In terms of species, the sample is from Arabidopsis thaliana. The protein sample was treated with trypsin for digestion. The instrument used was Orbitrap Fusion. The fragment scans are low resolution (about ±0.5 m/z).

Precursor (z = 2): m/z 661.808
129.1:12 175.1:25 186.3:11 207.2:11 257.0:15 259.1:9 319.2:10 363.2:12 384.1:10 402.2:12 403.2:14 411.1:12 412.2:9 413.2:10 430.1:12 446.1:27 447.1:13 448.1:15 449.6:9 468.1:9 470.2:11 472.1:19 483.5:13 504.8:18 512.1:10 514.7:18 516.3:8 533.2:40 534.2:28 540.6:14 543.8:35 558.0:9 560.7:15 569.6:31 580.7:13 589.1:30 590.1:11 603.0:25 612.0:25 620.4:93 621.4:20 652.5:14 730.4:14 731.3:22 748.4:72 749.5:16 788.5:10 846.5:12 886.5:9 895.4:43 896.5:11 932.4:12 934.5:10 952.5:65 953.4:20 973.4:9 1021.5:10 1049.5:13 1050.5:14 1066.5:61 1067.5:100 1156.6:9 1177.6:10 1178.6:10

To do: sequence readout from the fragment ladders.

The precursor sits at m/z 661.808 with charge 2+, so the neutral mass is 1321.601 Da.

We read the y series from the C-terminus, starting from water plus a proton (19.018):
y1 175.1: +156.1 = R
y(n) 446.1: +271.0 = perhaps D + R (order unknown)
y(n) 533.2: +87.1 = S
y(n) 620.4: +87.2 = S
y(n) 748.4: +128.0 = K/Q
y(n) 895.4: +147.0 = F
y(n) 952.5: +57.1 = G
y(n) 1066.5: +114.0 = N
Difference between MH+ and the last y ion: 256.1 = a mass that would fit K/Q + K/Q

With a proton (1.007) as the starting point, the b ladder from the N-terminus reads:
b(n) 129.1: +128.1 = perhaps K/Q, or A + G (order unknown)
b(n) 257.0: +127.9 = K/Q

These steps get as far as <128.1>(K/Q)NGF(K/Q)SS<271.0>R, leaving the gaps open.

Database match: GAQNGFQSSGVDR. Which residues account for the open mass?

GA accounts for the 128.1 gap (calc. 128.059).
GVD accounts for the 271.0 gap (calc. 271.117).
The peptide's calculated mass is 1321.601 Da.

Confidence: 0.99
Peak labels: y1+ 175.1, y4+ 446.1, y5+ 533.2, y6+ 620.4, y7+ 748.4, y8+ 895.4, y9+ 952.5, y10+ 1066.5, b2+ 129.1, b3+ 257.0, y5-NH3+ 516.3, y7-H2O+ 730.4, y7-NH3+ 731.3, b5-NH3+ 411.1, b10+ or y9-H2O+ 934.5, y6+ iso1 621.4, y7+ iso1 749.5, y8+ iso1 896.5, y9+ iso1 953.4